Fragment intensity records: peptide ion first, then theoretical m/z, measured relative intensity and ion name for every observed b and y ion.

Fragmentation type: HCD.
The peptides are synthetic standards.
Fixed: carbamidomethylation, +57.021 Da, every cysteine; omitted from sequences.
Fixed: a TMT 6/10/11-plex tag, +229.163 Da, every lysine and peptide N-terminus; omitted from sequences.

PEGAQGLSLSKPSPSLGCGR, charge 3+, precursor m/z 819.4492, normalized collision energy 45
930.446	999 [y9]
175.119	969 [y1]
769.404	769 [b6]
456.266	729 [b2]
513.287	629 [b3]
584.324	549 [b4]
712.383	490 [b5]
746.361	490 [y7]
882.488	360 [b7]
449.193	280 [y4]
969.520	280 [b8]
232.140	240 [y2]
562.277	180 [y5]
833.393	170 [y8]
649.309	120 [y6]
1082.604	110 [b9]
392.171	80 [y3]
1169.636	80 [b10]
763.951	70 [b11^2]
1574.852	50 [y13]

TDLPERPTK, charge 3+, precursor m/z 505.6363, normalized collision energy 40
446.245	999 [b2]
574.376	579 [y3]
535.332	519 [y7^2]
559.329	480 [b3]
376.276	230 [y1]
477.323	190 [y2]
365.742	140 [y4^2]
785.424	120 [b5]
471.266	110 [b6^2]
478.790	100 [y6^2]
331.218	80 [b1]
287.692	70 [y3^2]
592.845	40 [y8^2]
656.382	30 [b4]
956.573	30 [y6]
430.264	10 [y5^2]
570.317	10 [b8^2]

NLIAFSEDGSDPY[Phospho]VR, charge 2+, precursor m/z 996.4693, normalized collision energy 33
614.270	999 [y4]
1378.669	280 [b11]
570.381	220 [b3]
457.297	190 [b2]
873.350	160 [y7]
641.418	150 [b4]
344.213	130 [b1]
1119.588	130 [b8]
175.119	100 [y1]
788.487	90 [b5]
1422.557	60 [y12]
1204.452	40 [y10]
875.519	30 [b6]
1004.561	30 [b7]
1351.520	30 [y11]
1535.641	30 [y13]
729.297	20 [y5]
1263.642	20 [b10]
274.187	10 [y2]
1817.820	10 [b14]

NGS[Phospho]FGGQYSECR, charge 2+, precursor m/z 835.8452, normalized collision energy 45
335.150	999 [y2]
175.119	899 [y1]
344.213	659 [b1]
401.235	380 [b2]
551.224	130 [y4]
956.389	120 [y8]
464.192	100 [y3]
1103.458	90 [y9]
899.368	80 [y7]
552.232	70 [y9^2]
714.288	60 [y5]
957.403	50 [b7]

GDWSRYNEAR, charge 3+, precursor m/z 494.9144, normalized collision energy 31
541.262	999 [y8^2]
619.294	932 [b8^2]
246.156	733 [y2]
402.219	733 [b2]
175.119	266 [y1]
654.812	266 [b9^2]
652.305	200 [y5]
416.219	133 [b5^2]
554.772	133 [b7^2]
588.298	67 [b3]

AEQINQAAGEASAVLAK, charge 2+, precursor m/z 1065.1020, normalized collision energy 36
558.308	999 [b3]
560.397	769 [y3]
376.276	739 [y1]
913.494	669 [b6]
447.313	659 [y2]
671.393	619 [b4]
984.531	619 [b7]
430.250	539 [b2]
1074.636	490 [y9]
785.435	480 [b5]
1055.568	480 [b8]
1145.673	460 [y10]
1216.710	380 [y11]
1458.811	340 [y13]
888.572	330 [y7]
659.465	320 [y4]
1241.632	300 [b10]
817.534	280 [y6]
301.207	240 [b1]
730.502	220 [y5]
1569.807	220 [b14]
1312.669	160 [b11]
1344.768	150 [y12]
1470.739	150 [b13]
1112.590	140 [b9]
1682.891	140 [b15]
1399.702	120 [b12]
1571.895	110 [y14]
1017.614	90 [y8]
1753.928	80 [b16]
786.451	70 [y14^2]
1699.954	50 [y15]
1828.997	40 [y16]

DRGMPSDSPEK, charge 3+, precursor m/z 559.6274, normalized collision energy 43
494.740	999 [b7^2]
602.371	430 [y3]
376.276	410 [y1]
689.403	330 [y4]
505.318	320 [y2]
301.689	190 [y3^2]
988.472	190 [b7]
345.197	120 [b1]
538.256	100 [b8^2]
251.153	80 [b2^2]
279.664	70 [b3^2]
437.226	70 [b6^2]
446.235	70 [y6^2]
804.430	50 [y5]
891.462	50 [y6]
393.710	40 [b5^2]
501.298	30 [b2]
586.782	30 [b9^2]
651.303	30 [b10^2]
666.843	30 [y10^2]
873.445	30 [b6]
1075.504	30 [b8]
558.320	20 [b3]
786.413	20 [b5]
1176.577	10 [y9]

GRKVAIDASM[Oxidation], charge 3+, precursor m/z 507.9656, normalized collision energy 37
599.887	999 [b7^2]
635.406	250 [b8^2]
166.053	240 [y1]
678.922	120 [b9^2]
485.832	70 [b5^2]
253.085	60 [y2]
542.374	60 [b6^2]
443.293	30 [b2]
450.313	20 [b4^2]
400.779	10 [b3^2]

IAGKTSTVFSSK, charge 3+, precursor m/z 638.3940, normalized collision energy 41
697.408	999 [y4]
550.340	921 [y3]
343.254	810 [b1]
559.353	744 [b7^2]
376.276	721 [y1]
785.964	611 [y11^2]
463.308	477 [y2]
414.291	377 [b2]
608.887	377 [b8^2]
796.477	377 [y5]
508.829	344 [b6^2]
984.556	333 [y7]
682.421	311 [b9^2]
1085.604	289 [y8]
897.524	266 [y6]
750.445	255 [y10^2]
414.789	155 [b4^2]
465.313	144 [b5^2]
471.313	144 [b3]
1117.698	133 [b7]
725.937	122 [b10^2]
1216.767	89 [b8]
721.935	78 [y9^2]
828.571	55 [b4]
1016.650	55 [b6]
929.618	44 [b5]
1363.835	44 [b9]

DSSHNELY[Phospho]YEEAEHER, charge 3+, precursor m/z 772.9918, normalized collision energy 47
519.261	999 [b3]
385.685	829 [b5^2]
328.664	619 [b4^2]
175.119	380 [y1]
450.206	360 [b6^2]
432.229	310 [b2]
656.320	260 [b4]
441.220	240 [y3]
345.197	230 [b1]
641.300	140 [y5]
770.363	140 [b5]
304.162	120 [y2]
899.406	110 [b6]
1062.449	110 [y8]
570.263	50 [y4]
506.749	40 [b7^2]

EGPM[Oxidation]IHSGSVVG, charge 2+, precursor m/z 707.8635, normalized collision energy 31
571.279	999 [b9^2]
620.813	729 [b10^2]
670.348	694 [b11^2]
455.736	400 [b6^2]
499.252	341 [b7^2]
527.763	270 [b8^2]
773.406	247 [b5]
910.465	165 [b6]
642.321	129 [y7]
660.322	118 [b4]
359.213	71 [b1]
505.262	47 [y6]
175.108	35 [y2]
416.234	35 [b2]
1240.619	24 [b10]
1056.514	12 [y11]